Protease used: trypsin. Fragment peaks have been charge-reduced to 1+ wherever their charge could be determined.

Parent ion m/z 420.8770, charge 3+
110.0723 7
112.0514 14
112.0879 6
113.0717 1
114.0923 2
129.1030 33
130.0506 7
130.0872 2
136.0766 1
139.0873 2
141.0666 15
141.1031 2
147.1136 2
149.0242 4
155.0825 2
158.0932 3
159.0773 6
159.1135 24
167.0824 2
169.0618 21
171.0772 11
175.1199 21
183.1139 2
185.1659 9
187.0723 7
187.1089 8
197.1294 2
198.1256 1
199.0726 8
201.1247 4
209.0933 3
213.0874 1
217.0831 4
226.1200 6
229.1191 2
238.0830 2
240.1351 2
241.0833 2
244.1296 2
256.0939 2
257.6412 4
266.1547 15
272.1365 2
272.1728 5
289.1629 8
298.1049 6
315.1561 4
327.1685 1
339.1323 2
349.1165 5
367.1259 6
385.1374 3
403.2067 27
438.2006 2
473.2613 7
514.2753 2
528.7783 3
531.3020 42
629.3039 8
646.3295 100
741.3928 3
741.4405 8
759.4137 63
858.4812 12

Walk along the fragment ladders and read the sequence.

In neutral form, the 3+ precursor at m/z 420.8770 has a mass of 1259.609 Da.

y ladder as read from the C-terminus, with water plus a proton (19.018) as the base:
y1 175.1199: +156.1021 = R
y2 289.1629: +114.0430 = N
y3 403.2067: +114.0438 = N
y4 531.3020: +128.0953 = K
y5 646.3295: +115.0275 = D
y6 759.4137: +113.0842 = L/I
y7 858.4812: +99.0675 = V
The gap from the last y ion to the whole peptide (MH+) is 402.14, which corresponds to a gap, left open

Together the steps give {402.14}VLDKNNR, with each open stretch written as its mass. L stands for leucine or isoleucine, which have the same mass.

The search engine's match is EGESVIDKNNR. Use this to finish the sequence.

EGES weighs 402.139, for the gap of 402.14.
The peptide's calculated mass is 1259.611 Da.

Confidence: near certain
Fragment ions: 112.0879 immonium R-NH3, 158.0932 y1-NH3, 159.0773 a2, 159.1135 int SV-CO, 169.0618 b2-H2O, 175.1199 y1, 187.0723 b2, 187.1089 int SV, 199.0726 int ES-H2O, 201.1247 int ID-CO, 217.0831 int ES, 229.1191 int ID, 244.1296 int DK, 257.6412 y4-NH3++, 266.1547 y4++, 272.1365 y2-NH3, 289.1629 y2, 298.1049 b3-H2O, 315.1561 y5-NH3++, 385.1374 b4-H2O, 403.2067 y3, 473.2613 y8++, 514.2753 y4-NH3, 528.7783 y9-H2O++, 531.3020 y4, 629.3039 y5-NH3, 646.3295 y5, 759.4137 y6, 858.4812 y7